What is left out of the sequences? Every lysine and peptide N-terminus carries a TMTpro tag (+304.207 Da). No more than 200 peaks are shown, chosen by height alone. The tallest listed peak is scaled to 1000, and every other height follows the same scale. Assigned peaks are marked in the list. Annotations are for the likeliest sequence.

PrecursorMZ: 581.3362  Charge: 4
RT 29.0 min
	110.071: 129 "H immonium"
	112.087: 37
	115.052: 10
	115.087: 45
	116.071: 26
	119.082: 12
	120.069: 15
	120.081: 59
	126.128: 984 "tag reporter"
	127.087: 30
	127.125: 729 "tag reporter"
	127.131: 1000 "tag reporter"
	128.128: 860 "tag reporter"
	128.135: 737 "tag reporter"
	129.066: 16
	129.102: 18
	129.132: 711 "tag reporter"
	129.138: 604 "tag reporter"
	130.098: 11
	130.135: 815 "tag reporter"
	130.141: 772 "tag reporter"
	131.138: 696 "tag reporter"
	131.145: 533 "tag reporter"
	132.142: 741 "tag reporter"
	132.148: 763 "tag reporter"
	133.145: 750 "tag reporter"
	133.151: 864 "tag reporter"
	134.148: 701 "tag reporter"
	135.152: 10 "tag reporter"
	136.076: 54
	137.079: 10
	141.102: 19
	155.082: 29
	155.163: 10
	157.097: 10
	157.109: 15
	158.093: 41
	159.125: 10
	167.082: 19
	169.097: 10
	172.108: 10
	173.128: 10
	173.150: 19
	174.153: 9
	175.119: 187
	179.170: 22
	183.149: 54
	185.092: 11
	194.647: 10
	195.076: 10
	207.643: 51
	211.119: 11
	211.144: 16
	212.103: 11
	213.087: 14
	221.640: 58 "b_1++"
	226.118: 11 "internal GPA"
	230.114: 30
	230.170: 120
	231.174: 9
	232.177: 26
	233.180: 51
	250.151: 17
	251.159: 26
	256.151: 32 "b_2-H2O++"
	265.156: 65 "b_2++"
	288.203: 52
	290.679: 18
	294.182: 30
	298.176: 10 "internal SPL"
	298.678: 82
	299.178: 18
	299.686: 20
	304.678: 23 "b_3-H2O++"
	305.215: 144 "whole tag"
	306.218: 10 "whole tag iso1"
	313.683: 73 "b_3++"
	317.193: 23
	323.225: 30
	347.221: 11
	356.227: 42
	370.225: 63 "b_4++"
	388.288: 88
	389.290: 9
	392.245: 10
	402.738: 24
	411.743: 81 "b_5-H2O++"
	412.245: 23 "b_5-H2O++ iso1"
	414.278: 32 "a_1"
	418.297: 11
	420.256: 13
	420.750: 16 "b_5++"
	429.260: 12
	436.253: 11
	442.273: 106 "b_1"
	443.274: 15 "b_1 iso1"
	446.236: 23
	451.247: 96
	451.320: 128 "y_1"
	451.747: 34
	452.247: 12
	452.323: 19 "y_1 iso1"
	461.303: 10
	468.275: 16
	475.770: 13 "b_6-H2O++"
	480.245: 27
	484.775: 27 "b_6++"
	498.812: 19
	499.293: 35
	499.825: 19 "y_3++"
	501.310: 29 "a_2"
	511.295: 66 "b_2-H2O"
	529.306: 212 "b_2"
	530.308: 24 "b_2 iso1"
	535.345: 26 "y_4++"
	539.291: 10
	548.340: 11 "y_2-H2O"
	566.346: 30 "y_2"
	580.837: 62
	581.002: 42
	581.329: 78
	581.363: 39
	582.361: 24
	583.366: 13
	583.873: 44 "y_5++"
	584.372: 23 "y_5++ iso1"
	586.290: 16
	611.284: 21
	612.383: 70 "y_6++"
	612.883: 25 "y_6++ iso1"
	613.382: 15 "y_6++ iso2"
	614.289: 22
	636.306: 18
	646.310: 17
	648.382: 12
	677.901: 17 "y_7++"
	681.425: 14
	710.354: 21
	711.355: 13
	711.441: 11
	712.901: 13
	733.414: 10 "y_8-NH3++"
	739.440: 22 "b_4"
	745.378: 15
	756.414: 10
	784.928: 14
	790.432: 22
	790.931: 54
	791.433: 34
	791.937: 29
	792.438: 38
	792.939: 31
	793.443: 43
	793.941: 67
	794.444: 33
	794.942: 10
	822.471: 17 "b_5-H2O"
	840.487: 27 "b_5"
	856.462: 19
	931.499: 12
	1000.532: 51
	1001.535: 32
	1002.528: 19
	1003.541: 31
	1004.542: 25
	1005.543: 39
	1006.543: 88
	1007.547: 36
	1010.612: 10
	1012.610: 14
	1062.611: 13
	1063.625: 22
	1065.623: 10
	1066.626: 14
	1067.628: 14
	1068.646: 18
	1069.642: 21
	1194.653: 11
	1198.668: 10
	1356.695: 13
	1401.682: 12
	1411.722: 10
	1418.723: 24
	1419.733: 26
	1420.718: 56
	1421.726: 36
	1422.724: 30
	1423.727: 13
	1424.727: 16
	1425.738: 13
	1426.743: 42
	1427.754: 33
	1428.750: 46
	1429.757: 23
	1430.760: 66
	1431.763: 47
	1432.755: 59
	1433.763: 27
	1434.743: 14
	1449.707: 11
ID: HSPLTQMGPAKDK (confidence 99%)
Mods: only the fixed ones | Formula: C84[13C]21H175N21[15N]6O28S | Calculated mass: 2321.3347 Da | Cleavages seen: 12 of 12 | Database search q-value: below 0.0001 | Source protein: Small ribosomal subunit protein bS1m (MRPS28, Q9Y2Q9) | Residues whose order the peaks leave open: none

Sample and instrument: The origin of the sample is Homo sapiens. Experimental condition: strain: LNCaP; material: nuclear lysate. Cleaved with trypsin. Run on Orbitrap Exploris 480, fragmented with HCD.